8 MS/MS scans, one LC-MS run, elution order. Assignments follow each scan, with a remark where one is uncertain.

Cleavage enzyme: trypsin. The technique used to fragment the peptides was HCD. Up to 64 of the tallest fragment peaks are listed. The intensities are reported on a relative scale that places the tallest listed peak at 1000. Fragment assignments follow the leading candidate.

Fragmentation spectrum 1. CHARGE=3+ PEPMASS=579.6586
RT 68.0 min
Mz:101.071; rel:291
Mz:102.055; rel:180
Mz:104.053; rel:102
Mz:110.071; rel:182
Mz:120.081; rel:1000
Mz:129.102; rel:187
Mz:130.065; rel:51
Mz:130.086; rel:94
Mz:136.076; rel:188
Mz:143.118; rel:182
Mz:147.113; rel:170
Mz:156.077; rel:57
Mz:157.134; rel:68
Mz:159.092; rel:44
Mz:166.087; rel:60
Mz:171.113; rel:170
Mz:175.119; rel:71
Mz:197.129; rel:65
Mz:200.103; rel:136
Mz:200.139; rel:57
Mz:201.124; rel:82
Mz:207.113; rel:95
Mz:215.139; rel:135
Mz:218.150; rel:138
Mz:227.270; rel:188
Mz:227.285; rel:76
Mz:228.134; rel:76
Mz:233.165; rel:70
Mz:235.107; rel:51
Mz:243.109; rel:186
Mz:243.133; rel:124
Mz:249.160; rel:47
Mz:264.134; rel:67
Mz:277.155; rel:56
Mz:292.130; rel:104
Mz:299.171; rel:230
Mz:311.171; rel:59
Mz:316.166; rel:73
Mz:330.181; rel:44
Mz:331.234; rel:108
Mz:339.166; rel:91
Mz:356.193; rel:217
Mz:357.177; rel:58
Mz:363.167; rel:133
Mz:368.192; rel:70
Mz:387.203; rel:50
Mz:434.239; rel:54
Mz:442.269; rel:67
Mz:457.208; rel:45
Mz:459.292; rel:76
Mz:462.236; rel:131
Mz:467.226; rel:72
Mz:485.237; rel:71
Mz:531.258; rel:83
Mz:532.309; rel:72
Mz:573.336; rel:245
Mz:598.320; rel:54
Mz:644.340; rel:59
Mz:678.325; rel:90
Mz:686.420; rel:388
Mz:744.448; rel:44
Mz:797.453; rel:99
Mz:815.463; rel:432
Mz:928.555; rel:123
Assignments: y_1 (147.113), y_2 (218.150), y_3 (331.234), y_4 (459.292), y_5 (573.336), y_6 (686.420), y_7 (815.463), y_8 (928.555), b_2 (171.113), b_3 (299.171), b_4 (462.236), y_1-H2O (129.102), y_1-NH3 (130.086), y_2-H2O (200.139), y_2-NH3 (201.124), y_4-NH3 (442.269), y_7-H2O (797.453), b_6-H2O (644.340), a_2 (143.118), a_4 (434.239), int AQ (200.103), int SF-CO (207.113), int LE-CO (215.139), int LN (228.134), int SF (235.107), int NQ (243.109), int LE (243.133), int YI-CO (249.160), int QY-CO (264.134), int YI (277.155), int QY (292.130), int ELN-H2O (339.166), int LNQ (356.193), int ELN (357.177), int AQY (363.167), int ELNQ (485.237), imm(Q) (101.071), imm(E) (102.055), imm(F) (120.081), imm(Y) (136.076)
Candidates, best first: {"VAQYISFLELNQIAK": "99%"}
Mods: none
Precursor error: +1.8 ppm
Bond coverage: 11 of 14
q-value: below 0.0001

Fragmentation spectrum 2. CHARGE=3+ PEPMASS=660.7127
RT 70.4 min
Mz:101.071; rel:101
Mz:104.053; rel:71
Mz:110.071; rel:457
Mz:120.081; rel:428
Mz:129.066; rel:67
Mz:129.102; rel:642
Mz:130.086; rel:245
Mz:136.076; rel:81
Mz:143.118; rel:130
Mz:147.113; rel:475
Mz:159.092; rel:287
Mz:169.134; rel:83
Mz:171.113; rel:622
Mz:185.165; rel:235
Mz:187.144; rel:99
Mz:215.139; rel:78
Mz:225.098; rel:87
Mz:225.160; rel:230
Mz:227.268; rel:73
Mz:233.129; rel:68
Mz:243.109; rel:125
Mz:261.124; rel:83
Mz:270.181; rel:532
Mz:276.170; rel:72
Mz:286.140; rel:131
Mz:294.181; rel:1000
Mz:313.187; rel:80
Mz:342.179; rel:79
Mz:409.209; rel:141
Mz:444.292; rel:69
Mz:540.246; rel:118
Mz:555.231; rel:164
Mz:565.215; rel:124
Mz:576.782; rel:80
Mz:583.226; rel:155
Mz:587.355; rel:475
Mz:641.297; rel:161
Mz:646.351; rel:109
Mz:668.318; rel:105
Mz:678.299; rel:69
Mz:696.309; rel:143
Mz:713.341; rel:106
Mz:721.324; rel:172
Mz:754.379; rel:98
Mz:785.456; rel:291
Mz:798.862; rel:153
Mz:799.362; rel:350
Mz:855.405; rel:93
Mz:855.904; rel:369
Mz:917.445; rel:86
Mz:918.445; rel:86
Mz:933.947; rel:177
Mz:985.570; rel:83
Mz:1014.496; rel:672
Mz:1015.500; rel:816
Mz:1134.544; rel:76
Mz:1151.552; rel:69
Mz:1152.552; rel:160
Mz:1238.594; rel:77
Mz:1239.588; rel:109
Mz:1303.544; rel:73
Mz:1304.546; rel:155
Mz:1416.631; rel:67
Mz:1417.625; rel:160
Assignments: y_1 (147.113), y_5 (587.355), y_5^2+ (294.181), y_7 (785.456), y_9 (985.570), b_2 (129.066), b_3 (243.109), b_4 (342.179), y_1-H2O (129.102), y_1-NH3 (130.086), b_3-H2O (225.098), a_2 (101.071), imm(F) (120.081)
Candidates, best first: {"GANVTLVSGPVSLPTPPFVK": "90%"}
Mods: none
Precursor error: +3.6 ppm
Bond coverage: 7 of 19
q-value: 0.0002
Probably co-isolated: LGVLGDWSHPYLTMDFK (3+, m/z 660.33): b_2 (171.113), b_3 (270.181), y_3 (409.209), y_4 (540.246), y_5 (641.297), y_6 (754.379), y_7 (917.445), y_8 (1014.496), y_9 (1151.552), y_10 (1238.594)

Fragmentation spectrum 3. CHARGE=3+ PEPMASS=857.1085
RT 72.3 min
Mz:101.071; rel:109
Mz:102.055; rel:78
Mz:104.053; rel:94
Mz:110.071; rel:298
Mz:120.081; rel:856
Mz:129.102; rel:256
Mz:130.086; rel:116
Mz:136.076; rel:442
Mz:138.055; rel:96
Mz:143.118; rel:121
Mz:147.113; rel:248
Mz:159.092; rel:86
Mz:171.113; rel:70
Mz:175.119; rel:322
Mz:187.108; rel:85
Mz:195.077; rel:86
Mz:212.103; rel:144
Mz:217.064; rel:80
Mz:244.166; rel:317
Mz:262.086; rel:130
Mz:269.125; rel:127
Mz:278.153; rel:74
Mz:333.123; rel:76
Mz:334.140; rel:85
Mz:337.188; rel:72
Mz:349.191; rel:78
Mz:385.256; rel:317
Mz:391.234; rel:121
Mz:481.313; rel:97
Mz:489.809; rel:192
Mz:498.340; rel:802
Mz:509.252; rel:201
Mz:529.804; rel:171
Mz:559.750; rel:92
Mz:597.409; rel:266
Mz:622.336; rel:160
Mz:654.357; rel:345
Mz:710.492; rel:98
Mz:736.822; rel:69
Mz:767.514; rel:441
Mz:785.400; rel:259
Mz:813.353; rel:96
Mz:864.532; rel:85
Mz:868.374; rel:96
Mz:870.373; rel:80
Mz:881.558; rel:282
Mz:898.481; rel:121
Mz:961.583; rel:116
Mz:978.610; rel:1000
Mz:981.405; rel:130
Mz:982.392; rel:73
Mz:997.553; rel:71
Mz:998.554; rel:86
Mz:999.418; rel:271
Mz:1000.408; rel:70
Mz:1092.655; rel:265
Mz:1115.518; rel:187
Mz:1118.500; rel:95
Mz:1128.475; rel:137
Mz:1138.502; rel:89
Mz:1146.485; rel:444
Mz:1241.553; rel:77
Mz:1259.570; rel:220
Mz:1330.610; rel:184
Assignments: y_1 (175.119), y_4 (498.340), y_5 (597.409), y_6 (710.492), y_7 (767.514), y_8 (881.558), y_9 (978.610), y_9^2+ (489.809), y_10 (1092.655), b_3 (334.140), b_7 (813.353), b_9 (999.418), b_10 (1146.485), b_11 (1259.570), b_12 (1330.610), y_4-NH3 (481.313), y_8-NH3 (864.532), y_9-NH3 (961.583), b_9-H2O (981.405), b_9-NH3 (982.392), b_10-H2O (1128.475), b_11-H2O (1241.553), a_1 (102.055), int GI-CO (143.118), int GI (171.113), int NP (212.103), int M(ox)N (262.086), int PNG (269.125), int AM(ox)N (333.123), imm(M) (104.053), imm(H) (110.071), imm(F) (120.081)
Candidates, best first: {"EFGINHDADFLAM(ox)NPNGLVPLLR": "90%"}
Mods: oxidation on M13
Precursor error: +9.4 ppm
Bond coverage: 14 of 22
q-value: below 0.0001
Probably co-isolated: ATPHINAEMGDFADVVLMPGDPLR (3+, m/z 856.08): y_3 (385.256), y_6 (654.357), y_7 (785.400), y_8 (898.481), y_9 (997.553)

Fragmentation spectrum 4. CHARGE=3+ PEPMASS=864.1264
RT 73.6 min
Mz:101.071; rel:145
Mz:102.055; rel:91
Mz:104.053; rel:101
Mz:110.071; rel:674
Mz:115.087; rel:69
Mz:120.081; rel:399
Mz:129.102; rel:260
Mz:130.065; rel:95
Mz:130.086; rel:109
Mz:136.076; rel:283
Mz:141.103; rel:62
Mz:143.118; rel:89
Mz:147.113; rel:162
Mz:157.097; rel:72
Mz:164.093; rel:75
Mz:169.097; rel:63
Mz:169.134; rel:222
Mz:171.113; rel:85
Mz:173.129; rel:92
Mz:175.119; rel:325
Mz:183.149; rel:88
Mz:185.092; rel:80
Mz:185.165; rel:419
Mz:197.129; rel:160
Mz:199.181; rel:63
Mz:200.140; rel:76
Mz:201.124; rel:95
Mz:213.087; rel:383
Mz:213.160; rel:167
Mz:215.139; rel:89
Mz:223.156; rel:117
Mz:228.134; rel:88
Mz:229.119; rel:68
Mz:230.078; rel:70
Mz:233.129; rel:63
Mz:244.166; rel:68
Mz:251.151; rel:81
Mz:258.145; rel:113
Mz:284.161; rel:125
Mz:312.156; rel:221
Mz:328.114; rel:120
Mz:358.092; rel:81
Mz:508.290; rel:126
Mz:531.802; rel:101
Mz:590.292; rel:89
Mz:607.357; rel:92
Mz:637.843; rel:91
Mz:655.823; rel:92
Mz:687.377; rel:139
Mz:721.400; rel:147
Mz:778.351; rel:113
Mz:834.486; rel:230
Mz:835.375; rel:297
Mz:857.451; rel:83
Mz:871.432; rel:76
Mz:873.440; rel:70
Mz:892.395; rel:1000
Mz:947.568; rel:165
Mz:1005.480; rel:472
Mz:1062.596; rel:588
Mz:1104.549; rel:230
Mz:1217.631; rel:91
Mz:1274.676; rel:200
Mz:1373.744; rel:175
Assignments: y_1 (175.119), y_5 (590.292), y_7 (778.351), y_8 (835.375), y_9 (892.395), y_10 (1005.480), y_11 (1104.549), y_12 (1217.631), b_2 (201.124), b_5 (508.290), b_6 (607.357), b_7 (721.400), b_8 (834.486), b_9 (947.568), b_10 (1062.596), b_10^2+ (531.802), b_12 (1274.676), b_12^2+ (637.843), b_13 (1373.744), b_13^2+ (687.377), a_2 (173.129), a_3 (244.166), int LG-CO (143.118), int LG (171.113), int DP-CO (185.092), int VI-CO (185.165), int NI-CO (200.140), int DP (213.087), int VI (213.160), int NI (228.134), int LD (229.119), int PDV (312.156), int DPD (328.114), imm(M) (104.053), imm(H) (110.071)
Candidates, best first: {"SLAHVVNILDPDVIVLGGGMSNVDR": "99%"}
Mods: none
Precursor error: -0.4 ppm
Bond coverage: 16 of 24
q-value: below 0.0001

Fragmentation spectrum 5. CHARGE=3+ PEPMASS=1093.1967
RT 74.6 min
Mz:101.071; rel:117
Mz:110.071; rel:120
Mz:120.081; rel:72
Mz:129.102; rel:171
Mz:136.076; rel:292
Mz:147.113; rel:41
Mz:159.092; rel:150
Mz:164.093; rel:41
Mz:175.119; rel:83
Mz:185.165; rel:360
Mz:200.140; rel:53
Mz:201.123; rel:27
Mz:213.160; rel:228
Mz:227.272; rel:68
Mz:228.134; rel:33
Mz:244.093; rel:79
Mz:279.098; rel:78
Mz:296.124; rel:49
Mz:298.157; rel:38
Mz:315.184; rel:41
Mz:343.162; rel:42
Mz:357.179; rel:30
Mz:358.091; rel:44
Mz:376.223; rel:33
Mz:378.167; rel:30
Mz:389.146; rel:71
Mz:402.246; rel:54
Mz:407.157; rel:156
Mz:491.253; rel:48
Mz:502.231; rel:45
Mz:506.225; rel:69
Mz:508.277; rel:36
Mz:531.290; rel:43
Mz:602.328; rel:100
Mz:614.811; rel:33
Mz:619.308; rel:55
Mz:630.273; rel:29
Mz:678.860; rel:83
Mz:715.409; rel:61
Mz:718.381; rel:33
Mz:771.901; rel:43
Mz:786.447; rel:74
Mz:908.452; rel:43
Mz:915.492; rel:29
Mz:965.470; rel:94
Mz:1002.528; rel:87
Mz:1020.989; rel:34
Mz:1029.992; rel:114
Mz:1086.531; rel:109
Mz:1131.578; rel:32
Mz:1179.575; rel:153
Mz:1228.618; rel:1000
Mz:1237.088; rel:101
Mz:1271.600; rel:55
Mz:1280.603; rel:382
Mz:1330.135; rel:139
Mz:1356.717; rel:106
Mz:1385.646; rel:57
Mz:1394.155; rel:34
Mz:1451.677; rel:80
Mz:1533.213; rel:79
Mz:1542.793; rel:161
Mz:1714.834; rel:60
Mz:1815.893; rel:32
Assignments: y_1 (175.119), y_3 (402.246), y_4 (531.290), y_5 (602.328), y_6 (715.409), y_7 (786.447), y_8 (915.492), y_9 (1002.528), y_10 (1131.578), y_11 (1228.618), y_11^2+ (614.811), y_12 (1356.717), y_12^2+ (678.860), y_13 (1542.793), y_13^2+ (771.901), y_15 (1714.834), y_16 (1815.893), y_16^2+ (908.452), y_17^2+ (965.470), y_18^2+ (1029.992), y_19^2+ (1086.531), y_20^2+ (1179.575), y_21^2+ (1237.088), y_22^2+ (1280.603), y_23^2+ (1330.135), y_24^2+ (1394.155), y_25^2+ (1451.677), y_26^2+ (1533.213), b_2 (213.160), b_3 (376.223), b_4 (491.253), b_5 (619.308), b_6 (718.381), y_18-H2O^2+ (1020.989), y_22-H2O^2+ (1271.600), y_24-NH3^2+ (1385.646), a_2 (185.165), int QV-CO (200.140), int QV (228.134), int DQ (244.093), int YD (279.098), int WK (315.184), int DQV (343.162), int LEN (357.179), int VYD (378.167), int SDW (389.146), int YDQ (407.157), int SDWL (502.231), int VYDQ (506.225), imm(Q) (101.071), imm(Y) (136.076), imm(W) (159.092)
Candidates, best first: {"LVYDQVSDWLENTGDWKPESEAIAEQVR": "99%"}
Mods: none
Precursor error: +3.3 ppm
Bond coverage: 24 of 27
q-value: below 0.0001

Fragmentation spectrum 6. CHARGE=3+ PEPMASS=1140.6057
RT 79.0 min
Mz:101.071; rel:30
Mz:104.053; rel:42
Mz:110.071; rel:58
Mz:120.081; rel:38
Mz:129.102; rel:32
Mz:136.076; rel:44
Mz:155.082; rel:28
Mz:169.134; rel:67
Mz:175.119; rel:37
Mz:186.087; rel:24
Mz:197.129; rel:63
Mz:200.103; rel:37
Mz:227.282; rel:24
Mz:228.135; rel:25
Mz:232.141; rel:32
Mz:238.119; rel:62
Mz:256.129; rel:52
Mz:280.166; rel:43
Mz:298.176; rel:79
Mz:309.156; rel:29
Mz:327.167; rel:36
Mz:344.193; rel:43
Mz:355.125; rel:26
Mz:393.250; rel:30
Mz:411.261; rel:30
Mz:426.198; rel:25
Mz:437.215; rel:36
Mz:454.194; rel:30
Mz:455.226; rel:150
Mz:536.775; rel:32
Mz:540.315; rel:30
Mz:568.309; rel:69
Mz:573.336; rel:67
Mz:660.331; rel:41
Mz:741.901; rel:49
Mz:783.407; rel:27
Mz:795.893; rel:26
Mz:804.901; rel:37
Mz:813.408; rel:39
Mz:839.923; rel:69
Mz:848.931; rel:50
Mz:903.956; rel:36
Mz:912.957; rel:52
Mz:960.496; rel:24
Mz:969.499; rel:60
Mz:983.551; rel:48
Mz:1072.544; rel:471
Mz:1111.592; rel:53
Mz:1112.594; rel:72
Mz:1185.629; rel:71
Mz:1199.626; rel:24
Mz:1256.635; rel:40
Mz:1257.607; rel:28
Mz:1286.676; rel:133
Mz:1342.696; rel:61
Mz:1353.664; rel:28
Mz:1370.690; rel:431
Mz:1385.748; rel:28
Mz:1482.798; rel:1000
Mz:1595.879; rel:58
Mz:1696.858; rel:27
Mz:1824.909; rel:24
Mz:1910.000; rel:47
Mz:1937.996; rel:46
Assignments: y_1 (175.119), y_2 (232.141), y_5 (573.336), y_9 (1072.544), y_9^2+ (536.775), y_10 (1185.629), y_11 (1286.676), y_12 (1385.748), y_13 (1482.798), y_13^2+ (741.901), y_14 (1595.879), b_6 (660.331), b_9 (983.551), b_10 (1112.594), b_11 (1199.626), b_13 (1370.690), b_16^2+ (813.408), b_17 (1696.858), b_17^2+ (848.931), b_18 (1824.909), b_18^2+ (912.957), b_19 (1937.996), b_19^2+ (969.499), b_13-NH3 (1353.664), b_16-NH3^2+ (804.901), b_17-H2O^2+ (839.923), b_18-H2O^2+ (903.956), b_19-H2O^2+ (960.496), a_2 (101.071), a_13 (1342.696), a_19 (1910.000), int PG (155.082), int PV-CO (169.134), int PV (197.129), int AQ (200.103), int PGT-H2O (238.119), int PGT (256.129), int PVT-H2O (280.166), int PVT (298.176), int PGTA (327.167), int IPVT (411.261), int PGTAQ (455.226), int PGTAQI (568.309), imm(M) (104.053), imm(F) (120.081)
Candidates, best first: {"GAMPFRPLLESGNPGTAQIPVTLPTWDEVIGR": "99%"}
Mods: none
Precursor error: +7.2 ppm
Bond coverage: 16 of 31
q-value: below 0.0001

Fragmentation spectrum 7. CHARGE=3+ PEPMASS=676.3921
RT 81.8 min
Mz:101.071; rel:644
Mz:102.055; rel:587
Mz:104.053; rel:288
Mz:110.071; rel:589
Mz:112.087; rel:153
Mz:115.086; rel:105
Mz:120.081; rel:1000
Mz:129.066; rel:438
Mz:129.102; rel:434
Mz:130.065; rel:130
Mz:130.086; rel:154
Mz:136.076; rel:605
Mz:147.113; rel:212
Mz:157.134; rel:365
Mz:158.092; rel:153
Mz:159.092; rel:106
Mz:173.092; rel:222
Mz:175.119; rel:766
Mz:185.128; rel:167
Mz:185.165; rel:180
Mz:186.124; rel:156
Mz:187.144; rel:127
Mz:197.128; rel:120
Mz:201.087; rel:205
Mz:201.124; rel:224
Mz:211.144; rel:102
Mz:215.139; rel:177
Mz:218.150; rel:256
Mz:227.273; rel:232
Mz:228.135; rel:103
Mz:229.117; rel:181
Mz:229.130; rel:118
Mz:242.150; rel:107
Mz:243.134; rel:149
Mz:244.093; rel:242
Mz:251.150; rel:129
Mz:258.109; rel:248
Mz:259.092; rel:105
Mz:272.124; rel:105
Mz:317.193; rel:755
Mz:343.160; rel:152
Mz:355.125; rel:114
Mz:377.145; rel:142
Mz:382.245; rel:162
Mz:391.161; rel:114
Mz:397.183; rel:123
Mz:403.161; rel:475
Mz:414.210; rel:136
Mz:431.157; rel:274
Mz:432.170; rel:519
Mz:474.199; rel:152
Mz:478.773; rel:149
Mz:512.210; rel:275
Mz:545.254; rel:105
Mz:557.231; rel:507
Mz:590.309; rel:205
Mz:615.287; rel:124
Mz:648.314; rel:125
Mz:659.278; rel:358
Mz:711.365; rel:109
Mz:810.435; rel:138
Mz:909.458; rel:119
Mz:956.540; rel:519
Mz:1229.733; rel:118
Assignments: y_2 (218.150), y_11 (1229.733), b_2 (129.066), b_3 (258.109), y_2-NH3 (201.124), b_10-H2O (909.458), a_2 (101.071), imm(E) (102.055), imm(M) (104.053)
Candidates, best first: {"GAEAALTALEMINVLKAIKA": "60%", "something unlisted": "40%"}

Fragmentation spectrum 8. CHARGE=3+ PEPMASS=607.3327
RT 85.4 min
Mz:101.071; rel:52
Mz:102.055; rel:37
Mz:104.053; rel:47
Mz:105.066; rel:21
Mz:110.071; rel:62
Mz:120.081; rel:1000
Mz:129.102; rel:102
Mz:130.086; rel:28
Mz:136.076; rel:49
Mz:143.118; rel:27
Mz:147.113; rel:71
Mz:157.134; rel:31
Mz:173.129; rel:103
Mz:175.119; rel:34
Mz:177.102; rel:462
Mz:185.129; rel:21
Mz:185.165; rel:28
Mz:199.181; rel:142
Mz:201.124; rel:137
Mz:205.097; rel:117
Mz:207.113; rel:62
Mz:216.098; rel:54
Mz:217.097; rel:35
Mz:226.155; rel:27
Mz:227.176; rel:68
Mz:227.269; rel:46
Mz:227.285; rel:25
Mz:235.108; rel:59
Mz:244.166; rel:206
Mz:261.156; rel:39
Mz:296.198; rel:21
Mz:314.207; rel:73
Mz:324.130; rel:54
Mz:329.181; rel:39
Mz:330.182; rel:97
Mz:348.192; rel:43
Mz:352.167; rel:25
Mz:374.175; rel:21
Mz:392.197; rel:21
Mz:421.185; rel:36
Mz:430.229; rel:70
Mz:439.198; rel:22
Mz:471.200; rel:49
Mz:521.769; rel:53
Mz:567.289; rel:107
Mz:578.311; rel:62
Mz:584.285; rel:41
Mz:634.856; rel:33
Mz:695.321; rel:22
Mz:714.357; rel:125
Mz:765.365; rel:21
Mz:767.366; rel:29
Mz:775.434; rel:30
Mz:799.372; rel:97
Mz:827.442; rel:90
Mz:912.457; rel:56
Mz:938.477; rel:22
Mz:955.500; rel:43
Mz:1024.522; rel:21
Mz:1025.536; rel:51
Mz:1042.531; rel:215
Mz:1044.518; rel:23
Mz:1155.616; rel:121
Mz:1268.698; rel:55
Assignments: y_1 (147.113), y_2 (244.166), y_4 (430.229), y_5 (567.289), y_6 (714.357), y_7 (827.442), y_8 (955.500), y_9 (1042.531), y_9^2+ (521.769), y_10 (1155.616), y_10^2+ (578.311), y_11 (1268.698), y_11^2+ (634.856), b_2 (205.097), b_3 (352.167), b_4 (439.198), y_1-H2O (129.102), y_1-NH3 (130.086), y_2-H2O (226.155), y_8-NH3 (938.477), y_9-H2O (1024.522), b_4-H2O (421.185), a_2 (177.102), int SL-CO (173.129), int LL-CO (199.181), int SL (201.124), int FS-CO (207.113), int SQ (216.098), int FS-H2O (217.097), int LL (227.176), int FS (235.108), int SLL-H2O (296.198), int SLL (314.207), int HGE (324.130), int LSQ (329.181), int FSL-H2O (330.182), int FSL (348.192), int FHGE (471.200), imm(Q) (101.071), imm(E) (102.055), imm(H) (110.071), imm(F) (120.081)
Candidates, best first: {"GFFSLLLSQLFHGEPK": "65%", "GFFSLILSQLFHGEPK": "35%"}